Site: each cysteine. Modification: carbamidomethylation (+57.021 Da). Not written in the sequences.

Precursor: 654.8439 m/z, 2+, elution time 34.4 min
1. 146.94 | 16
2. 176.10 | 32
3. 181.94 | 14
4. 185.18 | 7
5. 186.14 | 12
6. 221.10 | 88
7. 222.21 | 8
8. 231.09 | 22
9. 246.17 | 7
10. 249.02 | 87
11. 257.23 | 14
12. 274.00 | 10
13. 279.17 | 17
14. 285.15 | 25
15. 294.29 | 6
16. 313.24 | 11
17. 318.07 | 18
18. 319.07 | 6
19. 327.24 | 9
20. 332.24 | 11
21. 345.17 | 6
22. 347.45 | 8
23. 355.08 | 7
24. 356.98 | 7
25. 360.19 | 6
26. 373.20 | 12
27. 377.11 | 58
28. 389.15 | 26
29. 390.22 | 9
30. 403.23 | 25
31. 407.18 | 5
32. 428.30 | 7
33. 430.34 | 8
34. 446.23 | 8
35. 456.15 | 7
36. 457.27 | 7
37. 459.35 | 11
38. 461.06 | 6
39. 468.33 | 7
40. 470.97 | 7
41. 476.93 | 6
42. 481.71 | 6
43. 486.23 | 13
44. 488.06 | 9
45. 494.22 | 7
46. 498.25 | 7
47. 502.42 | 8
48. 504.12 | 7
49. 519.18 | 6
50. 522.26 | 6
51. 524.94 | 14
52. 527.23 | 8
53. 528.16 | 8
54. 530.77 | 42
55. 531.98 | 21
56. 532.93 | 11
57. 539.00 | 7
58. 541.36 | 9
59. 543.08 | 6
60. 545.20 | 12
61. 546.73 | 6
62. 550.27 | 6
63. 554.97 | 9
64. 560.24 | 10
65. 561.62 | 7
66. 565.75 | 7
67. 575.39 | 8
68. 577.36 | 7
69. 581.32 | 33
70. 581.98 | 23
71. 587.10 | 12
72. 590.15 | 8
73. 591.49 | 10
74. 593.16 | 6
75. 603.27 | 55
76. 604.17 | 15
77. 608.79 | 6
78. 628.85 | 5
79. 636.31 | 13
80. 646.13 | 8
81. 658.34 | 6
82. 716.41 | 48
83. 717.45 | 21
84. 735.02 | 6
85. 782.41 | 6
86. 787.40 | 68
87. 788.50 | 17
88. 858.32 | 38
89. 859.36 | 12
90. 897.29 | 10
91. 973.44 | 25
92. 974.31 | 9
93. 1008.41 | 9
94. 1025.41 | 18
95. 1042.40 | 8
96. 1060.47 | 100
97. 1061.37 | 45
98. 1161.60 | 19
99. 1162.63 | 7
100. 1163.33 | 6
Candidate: FTSN(deam)AAIAEAGKK, probability 98%
Mods: deamidation on N4
Calculated monoisotopic mass: 1307.6721 Da
Error: +0.9 ppm
Intensity explained: 52%
Bonds covered: 10 of 12
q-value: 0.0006
Species: Filifactor alocis
Measured neutral mass: 1307.673 Da
Order not shown by the fragments: A8-E9, G11-K12
Matched peaks: 1060.47 [y11], 221.10 [a2], 249.02 [b2], 787.40 [y8], 603.27 [y6], 716.41 [y7], 1061.37 [y11 13C], 530.77 [y11(2+)], 858.32 [y9], 581.32 [y12(2+)], 403.23 [y4], 973.44 [y10], 231.09 [b2-H2O], 717.45 [y7 13C], 1161.60 [y12], 318.07 [b3-H2O], 788.50 [y8 13C], 146.94 [y1], 604.17 [y6 13C], 859.36 [y9 13C], 332.24 [y3], 974.31 [y10 13C], 494.22 [a5], 504.12 [b5-H2O], 593.16 [b6]

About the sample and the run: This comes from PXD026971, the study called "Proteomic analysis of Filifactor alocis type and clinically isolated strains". The specimen is from Filifactor alocis. Recorded for this sample: material: cells; medium: fastidious anaerobe agar; time: 3 days; extract: tryptic digest (PreOmics iST). Enzyme used for proteolysis: trypsin. MS/MS on Orbitrap Fusion, fragmentation by HCD. The fragment scans are low resolution (about ±0.5 m/z).